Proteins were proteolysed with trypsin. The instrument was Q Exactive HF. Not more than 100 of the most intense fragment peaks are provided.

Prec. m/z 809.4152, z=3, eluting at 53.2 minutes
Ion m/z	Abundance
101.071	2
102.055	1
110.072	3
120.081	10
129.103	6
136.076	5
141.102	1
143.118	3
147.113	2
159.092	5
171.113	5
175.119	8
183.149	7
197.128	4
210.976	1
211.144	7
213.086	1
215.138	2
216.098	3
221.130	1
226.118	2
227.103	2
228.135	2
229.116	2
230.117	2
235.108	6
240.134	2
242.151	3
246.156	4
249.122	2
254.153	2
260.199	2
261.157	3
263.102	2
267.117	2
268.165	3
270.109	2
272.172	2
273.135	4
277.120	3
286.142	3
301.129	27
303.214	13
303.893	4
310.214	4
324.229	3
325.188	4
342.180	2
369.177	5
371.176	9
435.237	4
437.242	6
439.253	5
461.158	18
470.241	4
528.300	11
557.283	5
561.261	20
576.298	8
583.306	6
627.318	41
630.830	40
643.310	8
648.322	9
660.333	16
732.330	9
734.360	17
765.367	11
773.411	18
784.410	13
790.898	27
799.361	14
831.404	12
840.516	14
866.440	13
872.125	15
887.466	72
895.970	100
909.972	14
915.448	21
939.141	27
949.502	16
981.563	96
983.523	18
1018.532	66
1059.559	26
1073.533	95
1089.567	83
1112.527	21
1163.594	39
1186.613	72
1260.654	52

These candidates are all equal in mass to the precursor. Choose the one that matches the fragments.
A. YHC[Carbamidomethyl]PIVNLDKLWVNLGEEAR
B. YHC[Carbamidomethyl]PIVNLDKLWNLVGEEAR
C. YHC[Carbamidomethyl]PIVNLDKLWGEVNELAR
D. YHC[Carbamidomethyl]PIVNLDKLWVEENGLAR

Answer: B

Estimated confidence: high
Peak labels: 102.06 imm(E); 110.07 imm(H); 136.08 imm(Y); 159.09 imm(W); 175.12 y1; 246.16 y2; 273.14 a2; 286.14 int. VGE; 301.13 b2; 310.21 int. PIV; 371.18 int. C[Carbamidomethyl]PI; 461.16 b3; 470.24 int. C[Carbamidomethyl]PIV; 561.26 y5; 643.31 y6-NH3; 660.33 y6; 773.41 y7; 887.47 y8; 983.52 y17(2+); 1073.53 y9; 1112.53 b9; 1186.61 y10